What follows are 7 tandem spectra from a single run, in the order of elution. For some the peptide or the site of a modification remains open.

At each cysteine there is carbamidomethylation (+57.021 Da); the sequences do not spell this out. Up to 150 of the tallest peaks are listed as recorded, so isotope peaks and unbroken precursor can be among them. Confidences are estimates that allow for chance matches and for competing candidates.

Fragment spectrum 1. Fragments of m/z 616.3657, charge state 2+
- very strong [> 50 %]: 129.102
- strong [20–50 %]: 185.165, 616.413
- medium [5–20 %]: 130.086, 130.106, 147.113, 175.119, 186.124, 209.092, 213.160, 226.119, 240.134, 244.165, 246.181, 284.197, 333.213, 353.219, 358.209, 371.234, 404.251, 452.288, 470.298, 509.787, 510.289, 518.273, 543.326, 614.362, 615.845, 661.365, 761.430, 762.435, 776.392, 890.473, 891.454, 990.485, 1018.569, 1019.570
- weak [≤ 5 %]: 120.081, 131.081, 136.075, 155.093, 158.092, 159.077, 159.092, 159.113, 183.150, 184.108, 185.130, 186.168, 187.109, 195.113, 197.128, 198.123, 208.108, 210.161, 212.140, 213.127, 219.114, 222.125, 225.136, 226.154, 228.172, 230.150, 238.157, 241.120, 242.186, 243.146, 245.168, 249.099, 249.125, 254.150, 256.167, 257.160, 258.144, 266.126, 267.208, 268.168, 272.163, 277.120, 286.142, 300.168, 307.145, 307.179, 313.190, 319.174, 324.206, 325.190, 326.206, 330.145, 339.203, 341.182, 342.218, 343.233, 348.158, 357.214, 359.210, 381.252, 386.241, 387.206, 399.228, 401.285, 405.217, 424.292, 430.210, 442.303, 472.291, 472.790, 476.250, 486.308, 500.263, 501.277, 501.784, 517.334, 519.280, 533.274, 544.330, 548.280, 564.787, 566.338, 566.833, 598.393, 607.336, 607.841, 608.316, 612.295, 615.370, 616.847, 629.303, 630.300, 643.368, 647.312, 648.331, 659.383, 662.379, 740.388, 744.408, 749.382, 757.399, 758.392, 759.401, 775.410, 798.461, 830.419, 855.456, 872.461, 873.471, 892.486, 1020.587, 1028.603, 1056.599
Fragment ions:
- 147.113: y1 +K
- 244.165: y2 +P
- 358.209: y3 +N
- 486.308: y4 +K
- 543.326: y5 +G
- 272.163: y5²⁺
- 614.362: y6 +A
- 761.430: y7 +F
- 890.473: y8 +E
- 1018.569: y9 +K
- 509.787: y9²⁺
- 213.160: b2 +VI
- 470.298: b4 +KE
- 129.102: y1-H2O
- 130.086: y1-NH3
- 226.154: y2-H2O
- 341.182: y3-NH3
- 744.408: y7-NH3
- 872.461: y8-H2O
- 501.277: y9-NH3²⁺
- 452.288: b4-H2O
- 185.165: a2
- 442.303: a4
- 257.160: int(AGK)
- 300.168: int(GKN)
- 330.145: int(EFA-H2O)
- 348.158: int(EFA)
- 476.250: int(KEFA)
- 120.081: immonium F
- 130.106: y1-H2O+i
- 186.168: a2+i
- 245.168: y2+i
- 359.210: y3+i
- 510.289: y9²⁺+i
- 544.330: y5+i
- 615.370: y6+i
- 762.435: y7+i
- 873.471: y8-H2O+i
- 1019.570: y9+i
ID: VIKEFAGKNPK at M+1 - very high, 99%
Modified residues: none | Monoisotopic mass: 1229.7132 Da | Intensity explained: 46% | Order not shown by the fragments: V1-I2

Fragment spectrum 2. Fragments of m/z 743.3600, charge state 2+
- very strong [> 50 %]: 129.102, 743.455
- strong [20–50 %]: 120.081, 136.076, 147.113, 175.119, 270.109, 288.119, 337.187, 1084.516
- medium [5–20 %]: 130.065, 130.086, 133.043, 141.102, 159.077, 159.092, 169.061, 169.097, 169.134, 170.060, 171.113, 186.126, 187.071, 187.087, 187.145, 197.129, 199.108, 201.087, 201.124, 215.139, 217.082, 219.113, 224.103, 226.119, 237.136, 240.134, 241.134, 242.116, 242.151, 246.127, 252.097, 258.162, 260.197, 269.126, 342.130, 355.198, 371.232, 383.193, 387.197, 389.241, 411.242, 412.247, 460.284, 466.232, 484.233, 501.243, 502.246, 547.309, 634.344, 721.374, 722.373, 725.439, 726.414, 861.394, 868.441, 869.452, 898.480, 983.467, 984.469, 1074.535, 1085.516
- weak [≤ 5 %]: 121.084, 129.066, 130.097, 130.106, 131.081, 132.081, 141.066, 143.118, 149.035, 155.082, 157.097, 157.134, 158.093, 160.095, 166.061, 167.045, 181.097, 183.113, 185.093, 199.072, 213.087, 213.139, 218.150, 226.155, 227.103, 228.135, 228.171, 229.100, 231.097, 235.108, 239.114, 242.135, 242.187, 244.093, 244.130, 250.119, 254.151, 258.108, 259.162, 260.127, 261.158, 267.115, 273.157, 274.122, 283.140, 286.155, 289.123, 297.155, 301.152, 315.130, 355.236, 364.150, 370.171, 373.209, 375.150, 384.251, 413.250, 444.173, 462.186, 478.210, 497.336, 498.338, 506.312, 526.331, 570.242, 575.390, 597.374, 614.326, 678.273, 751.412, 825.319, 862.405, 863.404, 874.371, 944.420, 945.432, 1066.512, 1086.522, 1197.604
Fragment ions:
- 147.113: y1 +K
- 260.197: y2 +L
- 389.241: y3 +E
- 547.309: y5 +SA
- 634.344: y6 +S
- 721.374: y7 +S
- 868.441: y8 +F
- 983.467: y9 +D
- 1084.516: y10 +T
- 1197.604: y11 +I
- 187.071: b2 +EG
- 288.119: b3 +T
- 129.102: y1-H2O
- 130.086: y1-NH3
- 242.187: y2-H2O
- 371.232: y3-H2O
- 1066.512: y10-H2O
- 169.061: b2-H2O
- 270.109: b3-H2O
- 383.193: b4-H2O
- 159.077: a2
- 260.127: a3
- 364.150: int(TDF)
- 373.209: int(GTIT)
- 375.150: int(SSAE)
- 120.081: immonium F
- 121.084: immonium F+i
- 289.123: b3+i
- 722.373: y7+i
- 984.469: y9+i
- 1085.516: y10+i
- 1086.522: y10+2i
ID: EGTITDFSSSAELK at M+1 - very high, 99%
Modified residues: none | Monoisotopic mass: 1483.7042 Da | Intensity explained: 34% | Order not shown by the fragments: E1-G2, S10-A11

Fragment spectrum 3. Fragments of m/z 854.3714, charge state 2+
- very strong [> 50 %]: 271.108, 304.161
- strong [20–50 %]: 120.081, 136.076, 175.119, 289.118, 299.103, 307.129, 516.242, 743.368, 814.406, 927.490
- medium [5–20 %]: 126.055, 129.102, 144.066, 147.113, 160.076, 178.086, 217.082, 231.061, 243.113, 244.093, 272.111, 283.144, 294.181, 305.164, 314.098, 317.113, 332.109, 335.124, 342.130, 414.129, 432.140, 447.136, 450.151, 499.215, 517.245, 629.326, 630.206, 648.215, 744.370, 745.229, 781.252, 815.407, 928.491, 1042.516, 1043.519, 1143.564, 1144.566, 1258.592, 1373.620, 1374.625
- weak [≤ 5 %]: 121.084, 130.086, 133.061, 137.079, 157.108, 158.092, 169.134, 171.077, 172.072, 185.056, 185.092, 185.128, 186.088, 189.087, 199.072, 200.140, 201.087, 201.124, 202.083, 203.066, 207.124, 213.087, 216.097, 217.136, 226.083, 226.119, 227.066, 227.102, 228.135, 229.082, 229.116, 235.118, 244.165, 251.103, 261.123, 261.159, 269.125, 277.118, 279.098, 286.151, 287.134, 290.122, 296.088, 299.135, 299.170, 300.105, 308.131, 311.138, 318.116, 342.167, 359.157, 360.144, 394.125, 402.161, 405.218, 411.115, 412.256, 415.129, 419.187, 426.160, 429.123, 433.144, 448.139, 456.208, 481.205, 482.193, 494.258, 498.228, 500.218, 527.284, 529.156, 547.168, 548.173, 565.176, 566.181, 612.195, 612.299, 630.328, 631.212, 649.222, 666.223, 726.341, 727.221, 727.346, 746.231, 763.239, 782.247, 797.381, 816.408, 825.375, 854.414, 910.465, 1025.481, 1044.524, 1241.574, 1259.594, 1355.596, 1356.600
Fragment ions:
- 175.119: y1 +R
- 304.161: y2 +E
- 419.187: y3 +D
- 516.242: y4 +P
- 629.326: y5 +L
- 743.368: y6 +N
- 814.406: y7 +A
- 927.490: y8 +I
- 1042.516: y9 +D
- 1143.564: y10 +T
- 1258.592: y11 +D
- 1373.620: y12 +D
- 335.124: b2 +[Acetyl]-EY
- 450.151: b3 +D
- 565.176: b4 +D
- 666.223: b5 +T
- 781.252: b6 +D
- 157.108: y1-H2O
- 158.092: y1-NH3
- 286.151: y2-H2O
- 287.134: y2-NH3
- 402.161: y3-NH3
- 498.228: y4-H2O
- 499.215: y4-NH3
- 612.299: y5-NH3
- 726.341: y6-NH3
- 797.381: y7-NH3
- 910.465: y8-NH3
- 1025.481: y9-NH3
- 1241.574: y11-NH3
- 1355.596: y12-H2O
- 1356.600: y12-NH3
- 317.113: b2-H2O
- 432.140: b3-H2O
- 547.168: b4-H2O
- 648.215: b5-H2O
- 763.239: b6-H2O
- 144.066: a1
- 307.129: a2
- 185.092: int(PD-CO)
- 185.128: int(IA)
- 186.088: int(AN)
- 189.087: int(DT-CO)
- 199.072: int(DT-H2O)
- 200.140: int(NL-CO)
- 201.124: int(DI-CO)
- 203.066: int(DD-CO)
- 213.087: int(PD)
- 217.082: int(DT)
- 228.135: int(NL)
- 229.116: int(DI)
- 231.061: int(DD)
- 251.103: int(YD-CO)
- 279.098: int(YD)
- 299.170: int(IAN)
- 314.098: int(DDT-H2O)
- 332.109: int(DDT)
- 342.130: int(PDE)
- 394.125: int(YDD)
- 412.256: int(IANL)
- 447.136: int(DDTD)
- 136.076: immonium Y
- 137.079: immonium Y+i
- 305.164: y2+i
- 308.131: a2+i
- 318.116: b2-H2O+i
- 433.144: b3-H2O+i
- 448.139: int(DDTD)+i
- 500.218: y4-NH3+i
- 517.245: y4+i
- 548.173: b4-H2O+i
- 566.181: b4+i
- 630.328: y5+i
- 649.222: b5-H2O+i
- 727.346: y6-NH3+i
- 744.370: y6+i
- 815.407: y7+i
- 816.408: y7+2i
- 928.491: y8+i
- 1043.519: y9+i
- 1044.524: y9+2i
- 1144.566: y10+i
- 1259.594: y11+i
- 1374.625: y12+i
ID: [Acetyl]-EYDDTDIANLPDER - moderate, 80%

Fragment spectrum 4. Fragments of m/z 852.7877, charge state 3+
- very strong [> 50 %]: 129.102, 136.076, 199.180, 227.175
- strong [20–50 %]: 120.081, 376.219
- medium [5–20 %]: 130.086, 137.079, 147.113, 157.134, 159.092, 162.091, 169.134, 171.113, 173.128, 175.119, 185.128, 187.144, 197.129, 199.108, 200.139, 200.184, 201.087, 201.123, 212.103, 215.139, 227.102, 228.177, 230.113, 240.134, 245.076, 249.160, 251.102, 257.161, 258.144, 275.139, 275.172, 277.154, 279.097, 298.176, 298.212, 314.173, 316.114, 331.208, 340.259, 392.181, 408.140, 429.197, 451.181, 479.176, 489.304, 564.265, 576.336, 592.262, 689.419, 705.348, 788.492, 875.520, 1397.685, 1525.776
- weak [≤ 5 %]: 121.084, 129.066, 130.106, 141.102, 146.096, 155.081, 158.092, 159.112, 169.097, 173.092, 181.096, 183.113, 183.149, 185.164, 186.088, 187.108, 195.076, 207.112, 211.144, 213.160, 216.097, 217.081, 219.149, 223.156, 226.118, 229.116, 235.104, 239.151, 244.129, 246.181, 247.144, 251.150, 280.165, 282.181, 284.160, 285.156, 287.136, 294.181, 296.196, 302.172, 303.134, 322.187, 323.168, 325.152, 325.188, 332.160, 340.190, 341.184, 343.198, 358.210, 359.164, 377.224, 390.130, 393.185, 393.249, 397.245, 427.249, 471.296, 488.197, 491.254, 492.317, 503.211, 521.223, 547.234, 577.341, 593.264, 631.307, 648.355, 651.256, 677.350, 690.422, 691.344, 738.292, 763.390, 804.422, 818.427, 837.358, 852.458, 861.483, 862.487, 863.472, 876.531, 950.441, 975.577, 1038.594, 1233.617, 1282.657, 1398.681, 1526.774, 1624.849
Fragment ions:
- 147.113: y1 +K
- 275.172: y2 +Q
- 376.219: y3 +T
- 489.304: y4 +L
- 576.336: y5 +S
- 689.419: y6 +L
- 788.492: y7 +V
- 875.520: y8 +S
- 1282.657: y11 +EDY
- 1397.685: y12 +D
- 1525.776: y13 +K
- 763.390: y13²⁺
- 1624.849: y14 +V
- 227.175: b2 +IL
- 340.259: b3 +L
- 818.427: b7
- 129.102: y1-H2O
- 130.086: y1-NH3
- 257.161: y2-H2O
- 258.144: y2-NH3
- 358.210: y3-H2O
- 471.296: y4-H2O
- 199.180: a2
- 852.458: parent³⁺
- 157.134: int(LA-CO)
- 159.112: int(SV-CO)
- 169.097: int(SV-H2O)
- 173.092: int(AE-CO)
- 173.128: int(LS-CO)
- 183.113: int(LS-H2O)
- 185.128: int(LA)
- 185.164: int(LV-CO)
- 187.108: int(SV)
- 187.144: int(LT-CO)
- 197.129: int(LT-H2O)
- 201.087: int(AE)
- 201.123: int(LS)
- 212.103: int(TQ-H2O)
- 213.160: int(LV)
- 215.139: int(LT)
- 217.081: int(ED-CO)
- 230.113: int(TQ)
- 244.129: int(KD)
- 245.076: int(ED)
- 249.160: int(YL-CO)
- 251.102: int(YS)
- 277.154: int(YL)
- 279.097: int(DY)
- 284.160: int(SLT-H2O)
- 298.212: int(LLA)
- 302.172: int(SLT)
- 314.173: int(LAE)
- 316.114: int(AED)
- 343.198: int(VKD)
- 390.130: int(EDY-H2O)
- 392.181: int(DYL)
- 408.140: int(EDY)
- 429.197: int(LAED)
- 479.176: int(AEDY)
- 488.197: int(KDED)
- 491.254: int(DYLV)
- 521.223: int(EDYL)
- 136.076: immonium Y
- 130.106: y1-H2O+i
- 137.079: immonium Y+i
- 200.184: a2+i
- 228.177: b2+i
- 377.224: y3+i
- 393.185: int(DYL)+i
- 577.341: y5+i
- 690.422: y6+i
- 876.531: y8+i
- 1398.681: y12+i
- 1526.774: y13+i
ID: ILLAEDYLVKDEDYSVLSLTQK at M+1 - very high, 99%
Modified residues: none | Monoisotopic mass: 2554.3418 Da | Intensity explained: 71% | Order not shown by the fragments: A4-Y7, E12-Y14

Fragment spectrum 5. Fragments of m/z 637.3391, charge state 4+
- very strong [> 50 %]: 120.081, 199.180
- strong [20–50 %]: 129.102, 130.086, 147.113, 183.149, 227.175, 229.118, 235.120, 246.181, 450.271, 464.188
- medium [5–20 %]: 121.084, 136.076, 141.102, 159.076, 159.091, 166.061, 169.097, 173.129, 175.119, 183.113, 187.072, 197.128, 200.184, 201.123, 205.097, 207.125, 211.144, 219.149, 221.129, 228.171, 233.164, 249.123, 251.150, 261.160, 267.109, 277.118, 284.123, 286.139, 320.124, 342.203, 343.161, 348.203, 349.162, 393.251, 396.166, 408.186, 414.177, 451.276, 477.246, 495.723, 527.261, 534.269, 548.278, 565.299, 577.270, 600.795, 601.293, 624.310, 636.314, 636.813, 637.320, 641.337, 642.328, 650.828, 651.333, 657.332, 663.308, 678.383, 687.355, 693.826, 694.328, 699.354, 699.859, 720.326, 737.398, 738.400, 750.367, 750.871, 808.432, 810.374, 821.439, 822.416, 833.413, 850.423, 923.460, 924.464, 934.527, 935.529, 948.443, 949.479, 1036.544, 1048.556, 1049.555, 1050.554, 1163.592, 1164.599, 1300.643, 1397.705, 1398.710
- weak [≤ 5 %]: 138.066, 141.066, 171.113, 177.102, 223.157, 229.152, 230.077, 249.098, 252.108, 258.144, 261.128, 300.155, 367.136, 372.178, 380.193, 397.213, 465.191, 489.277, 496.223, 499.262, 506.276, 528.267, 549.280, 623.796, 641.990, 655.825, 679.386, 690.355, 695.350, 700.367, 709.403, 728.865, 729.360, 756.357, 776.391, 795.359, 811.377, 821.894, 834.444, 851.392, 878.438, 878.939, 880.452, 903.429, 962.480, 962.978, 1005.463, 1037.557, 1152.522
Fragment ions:
- 147.113: y1 +K
- 246.181: y2 +V
- 393.251: y3 +F
- 197.128: y3²⁺
- 450.271: y4 +G
- 565.299: y5 +D
- 678.383: y6 +L
- 821.439: y7 +E[Methyl]
- 934.527: y8 +L
- 1049.555: y9 +D
- 1163.592: y10 +N
- 1300.643: y11 +H
- 650.828: y11²⁺
- 1397.705: y12 +P
- 699.354: y12²⁺
- 962.480: y16²⁺
- 641.990: y16³⁺
- 227.175: b2 +LL
- 342.203: b3 +D
- 1036.544: b9
- 129.102: y1-H2O
- 130.086: y1-NH3
- 228.171: y2-H2O
- 229.152: y2-NH3
- 548.278: y5-NH3
- 690.355: y12-H2O²⁺
- 199.180: a2
- 141.102: int(AP-CO)
- 159.076: int(DA-CO)
- 169.097: int(AP)
- 177.102: int(GF-CO)
- 183.149: int(PL-CO)
- 187.072: int(DA)
- 201.123: int(LD-CO)
- 205.097: int(GF)
- 207.125: int(PH-CO)
- 211.144: int(PL)
- 223.157: int(LH-CO)
- 229.118: int(LD)
- 230.077: int(ND)
- 233.164: int(FL-CO)
- 235.120: int(PH)
- 249.098: int(HE-H2O)
- 249.123: int(EF-CO)
- 251.150: int(LH)
- 252.108: int(HN)
- 261.160: int(FL)
- 267.109: int(HE)
- 277.118: int(EF)
- 284.123: int(DAP)
- 286.139: int(LDG)
- 300.155: int(LDA)
- 320.124: int(DGF)
- 343.161: int(NDL)
- 348.203: int(PLH)
- 349.162: int(PHN)
- 367.136: int(HND)
- 372.178: int(DLE[Methyl])
- 380.193: int(LHE)
- 396.166: int(HEF-H2O)
- 414.177: int(HEF)
- 464.188: int(PHND)
- 477.246: int(PLHE)
- 527.261: int(LHEF)
- 577.270: int(PHNDL)
- 624.310: int(PLHEF)
- 720.326: int(PHNDLE[Methyl])
- 737.398: int(PLHEFL)
- 120.081: immonium F
- 121.084: immonium F+i
- 200.184: a2+i
- 451.276: y4+i
- 465.191: int(PHND)+i
- 528.267: int(LHEF)+i
- 642.328: y16³⁺+i
- 651.333: y11²⁺+i
- 679.386: y6+i
- 699.859: y12²⁺+i
- 700.367: y12²⁺+2i
- 738.400: int(PLHEFL)+i
- 935.529: y8+i
- 962.978: y16²⁺+i
- 1050.554: y9+i
- 1164.599: y10+i
- 1398.710: y12+i
ID: LLDAPLHEFLPHNDLE[Methyl]LDGFVK - high, 90%
Modified residues: methylation on E16 | Monoisotopic mass: 2545.3217 Da | Intensity explained: 72% | Order not shown by the fragments: A4-L6, H7-F9

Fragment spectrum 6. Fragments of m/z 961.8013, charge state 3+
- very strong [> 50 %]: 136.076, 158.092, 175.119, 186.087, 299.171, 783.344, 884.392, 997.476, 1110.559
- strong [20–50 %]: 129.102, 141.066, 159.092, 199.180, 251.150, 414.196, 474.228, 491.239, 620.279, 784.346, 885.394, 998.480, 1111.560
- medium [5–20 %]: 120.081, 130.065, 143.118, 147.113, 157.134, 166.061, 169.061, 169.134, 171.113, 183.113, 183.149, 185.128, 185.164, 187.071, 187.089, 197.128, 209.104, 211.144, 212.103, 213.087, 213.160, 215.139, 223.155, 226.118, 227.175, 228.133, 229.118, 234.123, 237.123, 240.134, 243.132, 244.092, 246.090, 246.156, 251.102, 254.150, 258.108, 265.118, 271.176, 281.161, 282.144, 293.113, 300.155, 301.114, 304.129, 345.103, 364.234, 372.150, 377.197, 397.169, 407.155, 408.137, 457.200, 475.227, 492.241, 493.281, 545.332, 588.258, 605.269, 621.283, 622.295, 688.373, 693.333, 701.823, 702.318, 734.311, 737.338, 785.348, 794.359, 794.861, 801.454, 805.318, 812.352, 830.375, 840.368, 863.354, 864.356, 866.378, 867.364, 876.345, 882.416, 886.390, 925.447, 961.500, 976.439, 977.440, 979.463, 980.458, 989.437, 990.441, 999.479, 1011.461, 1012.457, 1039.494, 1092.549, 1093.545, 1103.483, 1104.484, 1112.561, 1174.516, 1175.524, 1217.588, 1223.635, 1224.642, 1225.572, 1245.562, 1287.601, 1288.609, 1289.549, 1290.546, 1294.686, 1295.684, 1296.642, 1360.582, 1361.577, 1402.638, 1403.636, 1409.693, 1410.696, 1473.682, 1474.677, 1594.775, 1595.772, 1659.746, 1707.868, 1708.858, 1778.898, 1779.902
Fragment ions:
- 175.119: y1 +R
- 246.156: y2 +A
- 377.197: y3 +M
- 491.239: y4 +N
- 620.279: y5 +E
- 783.344: y6 +Y
- 884.392: y7 +T
- 997.476: y8 +L
- 1110.559: y9 +L
- 1223.635: y10 +I
- 1294.686: y11 +A
- 1594.775: y14 +NAD
- 1707.868: y15 +L
- 1778.898: y16 +A
- 186.087: b2 +NA
- 299.171: b3 +L
- 414.196: b4 +D
- 1103.483: b9
- 1174.516: b10 +A
- 1287.601: b11 +L
- 794.359: b14²⁺ +NAD
- 866.378: y7-H2O
- 867.364: y7-NH3
- 979.463: y8-H2O
- 1092.549: y9-H2O
- 169.061: b2-NH3
- 281.161: b3-H2O
- 282.144: b3-NH3
- 397.169: b4-NH3
- 158.092: a2
- 271.176: a3
- 157.134: int(AL-CO)
- 185.128: int(AL)
- 187.071: int(AD)
- 197.128: int(LT-H2O)
- 199.180: int(IL-CO)
- 209.104: int(HA)
- 215.139: int(LT)
- 223.155: int(LH-CO)
- 227.175: int(IL)
- 228.133: int(LN)
- 229.118: int(LD)
- 237.123: int(TY-CO)
- 244.092: int(EN)
- 246.090: int(NM)
- 251.150: int(LH)
- 258.108: int(ADA)
- 265.118: int(TY)
- 293.113: int(YE)
- 300.155: int(ALD)
- 301.114: int(NAD)
- 372.150: int(NADA)
- 407.155: int(YEN)
- 408.137: int(DYE)
- 136.076: immonium Y
- 187.089: b2+i
- 492.241: y4+i
- 621.283: y5+i
- 784.346: y6+i
- 785.348: y6+2i
- 794.861: b14²⁺+i
- 885.394: y7+i
- 886.390: y7+2i
- 980.458: y8-H2O+i
- 998.480: y8+i
- 999.479: y8+2i
- 1093.545: y9-H2O+i
- 1104.484: b9+i
- 1111.560: y9+i
- 1112.561: y9+2i
- 1175.524: b10+i
- 1224.642: y10+i
- 1288.609: b11+i
- 1295.684: y11+i
- 1595.772: y14+i
- 1708.858: y15+i
- 1779.902: y16+i
ID: NALDYEM[Oxidation]LHALNADAILLTYENMAR at M+2 - moderate, 70% or NALDYEM[Oxidation]LHALN[Deamidated]ADAILLTYENMAR at M+1 - very low, 25%
The extra dalton could be deamidation or an isotope peak.

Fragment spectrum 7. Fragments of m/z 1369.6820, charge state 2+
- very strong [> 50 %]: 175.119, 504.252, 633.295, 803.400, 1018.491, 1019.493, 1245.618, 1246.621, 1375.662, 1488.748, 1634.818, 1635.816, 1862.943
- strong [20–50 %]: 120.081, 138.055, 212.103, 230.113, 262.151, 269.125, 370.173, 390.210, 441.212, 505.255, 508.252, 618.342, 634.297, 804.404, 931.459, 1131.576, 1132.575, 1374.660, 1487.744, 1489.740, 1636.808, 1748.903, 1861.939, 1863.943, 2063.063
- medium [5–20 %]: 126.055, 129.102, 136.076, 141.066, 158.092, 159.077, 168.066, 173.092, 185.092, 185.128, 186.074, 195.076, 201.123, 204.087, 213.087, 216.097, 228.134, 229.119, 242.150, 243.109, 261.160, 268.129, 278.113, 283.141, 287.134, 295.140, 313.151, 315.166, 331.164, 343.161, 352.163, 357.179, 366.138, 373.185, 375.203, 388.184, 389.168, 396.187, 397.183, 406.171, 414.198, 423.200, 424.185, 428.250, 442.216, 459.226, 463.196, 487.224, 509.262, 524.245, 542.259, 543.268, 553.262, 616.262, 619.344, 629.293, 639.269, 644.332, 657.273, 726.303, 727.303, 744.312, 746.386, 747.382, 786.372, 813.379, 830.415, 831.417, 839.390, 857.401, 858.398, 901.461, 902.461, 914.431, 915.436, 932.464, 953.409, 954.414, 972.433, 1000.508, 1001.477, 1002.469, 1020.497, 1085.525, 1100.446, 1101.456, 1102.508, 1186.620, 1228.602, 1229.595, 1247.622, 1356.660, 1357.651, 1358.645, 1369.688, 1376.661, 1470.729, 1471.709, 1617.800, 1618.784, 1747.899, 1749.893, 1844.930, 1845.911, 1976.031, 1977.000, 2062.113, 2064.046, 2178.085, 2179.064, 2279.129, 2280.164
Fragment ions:
- 175.119: y1 +R
- 262.151: y2 +S
- 390.210: y3 +Q
- 504.252: y4 +N
- 633.295: y5 +E
- 746.386: y6 +I
- 803.400: y7 +G
- 931.459: y8 +Q
- 1018.491: y9 +S
- 1131.576: y10 +I
- 1245.618: y11 +N
- 1374.660: y12 +E
- 1487.744: y13 +L
- 1634.818: y14 +F
- 1747.899: y15 +L
- 1861.939: y16 +N
- 159.077: b2 +GT
- 287.134: b3 +Q
- 388.184: b4 +T
- 158.092: y1-NH3
- 373.185: y3-NH3
- 487.224: y4-NH3
- 616.262: y5-NH3
- 786.372: y7-NH3
- 914.431: y8-NH3
- 1228.602: y11-NH3
- 1356.660: y12-H2O
- 1470.729: y13-NH3
- 1617.800: y14-NH3
- 141.066: b2-H2O
- 269.125: b3-H2O
- 370.173: b4-H2O
- 441.212: b5-H2O
- 542.259: b6-H2O
- 744.312: b8-H2O
- 857.401: b9-H2O
- 972.433: b10-NH3
- 173.092: int(TA)
- 201.123: int(SL)
- 212.103: int(TQ-H2O)
- 216.097: int(SQ)
- 228.134: int(LN)
- 230.113: int(TQ)
- 243.109: int(NQ)
- 261.160: int(LF)
- 315.166: int(SLN)
- 357.179: int(LEN)
- 375.203: int(NLF)
- 389.168: int(TATD)
- 414.198: int(GIEN)
- 428.250: int(SLNL)
- 120.081: immonium F
- 442.216: b5-H2O+i
- 505.255: y4+i
- 634.297: y5+i
- 747.382: y6+i
- 804.404: y7+i
- 858.398: b9-H2O+i
- 915.436: y8-NH3+i
- 932.464: y8+i
- 1019.493: y9+i
- 1020.497: y9+2i
- 1132.575: y10+i
- 1229.595: y11-NH3+i
- 1246.621: y11+i
- 1247.622: y11+2i
- 1375.662: y12+i
- 1376.661: y12+2i
- 1488.748: y13+i
- 1489.740: y13+2i
- 1635.816: y14+i
- 1636.808: y14+2i
- 1748.903: y15+i
- 1749.893: y15+2i
- 1862.943: y16+i
- 1863.943: y16+2i
ID: GTQTATDSLNLFLENISQGIENQSR at M+2 - low, 55% or GTQTATDSLN[Deamidated]LFLENISQGIENQSR at M+1 - low, 40%
The extra dalton could be deamidation or an isotope peak.

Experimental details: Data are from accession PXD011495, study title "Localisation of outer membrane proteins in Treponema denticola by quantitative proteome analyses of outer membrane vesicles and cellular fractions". Taxon: Treponema denticola ATCC 35405. Conditions of this sample: strain: ATCC 35405. Digestion of the proteins employed trypsin. Spectrometer: Q Exactive.